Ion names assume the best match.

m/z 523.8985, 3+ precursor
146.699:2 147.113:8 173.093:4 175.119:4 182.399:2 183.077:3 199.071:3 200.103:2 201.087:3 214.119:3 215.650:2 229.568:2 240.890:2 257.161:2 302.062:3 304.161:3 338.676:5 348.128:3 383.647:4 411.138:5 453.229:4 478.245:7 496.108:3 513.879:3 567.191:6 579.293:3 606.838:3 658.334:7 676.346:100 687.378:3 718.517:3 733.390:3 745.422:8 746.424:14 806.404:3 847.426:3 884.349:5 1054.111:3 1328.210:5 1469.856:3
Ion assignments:
ion	m/z
y5+	676.346
y5-H2O+	658.334
y5++	338.676
y1+	175.119
y4+	579.293
Putative IDs:
#1 WMDM(ox)SNLPQEFR (confidence 60%)
#2 WM(ox)DMSNLPQEFR (confidence 30%)
Source protein: Retinoblastoma-like protein 1 (Rbl1, Q64701) | Precursor neutral mass: 1568.674 Da

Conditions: Derived from Mus musculus. The enzyme used for digestion was trypsin. The spectra were recorded on Q Exactive HF. Fragment m/z values are singly charged equivalents where a charge could be assigned, and as recorded otherwise.